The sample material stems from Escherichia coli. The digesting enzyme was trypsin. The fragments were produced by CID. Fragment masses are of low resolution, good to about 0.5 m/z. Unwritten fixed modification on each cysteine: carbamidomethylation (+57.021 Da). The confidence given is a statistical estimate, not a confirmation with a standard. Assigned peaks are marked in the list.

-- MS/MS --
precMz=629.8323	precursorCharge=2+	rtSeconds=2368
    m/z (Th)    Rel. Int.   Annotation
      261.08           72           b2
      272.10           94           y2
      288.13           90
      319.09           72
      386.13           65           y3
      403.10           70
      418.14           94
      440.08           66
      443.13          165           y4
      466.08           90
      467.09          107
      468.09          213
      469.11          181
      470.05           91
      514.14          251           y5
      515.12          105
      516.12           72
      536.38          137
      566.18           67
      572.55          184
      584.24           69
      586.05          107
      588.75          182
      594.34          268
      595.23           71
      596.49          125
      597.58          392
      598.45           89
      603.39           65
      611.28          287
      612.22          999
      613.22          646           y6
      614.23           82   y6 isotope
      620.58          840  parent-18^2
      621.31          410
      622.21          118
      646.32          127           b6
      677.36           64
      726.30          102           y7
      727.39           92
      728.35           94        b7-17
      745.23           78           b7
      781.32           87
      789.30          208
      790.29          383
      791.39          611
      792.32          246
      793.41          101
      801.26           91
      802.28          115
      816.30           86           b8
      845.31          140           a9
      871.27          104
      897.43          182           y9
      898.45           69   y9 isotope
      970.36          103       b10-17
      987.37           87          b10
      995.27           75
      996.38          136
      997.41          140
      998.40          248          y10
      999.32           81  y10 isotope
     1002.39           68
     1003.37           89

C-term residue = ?
R (arginine).

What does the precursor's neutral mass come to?
1257.650 Da, which is the difference m/z − 1.00728 multiplied by 2.

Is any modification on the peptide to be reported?
Yes (oxidation on M1).

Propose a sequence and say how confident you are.
1) M(ox)LTGNIVAGNPR (almost certain)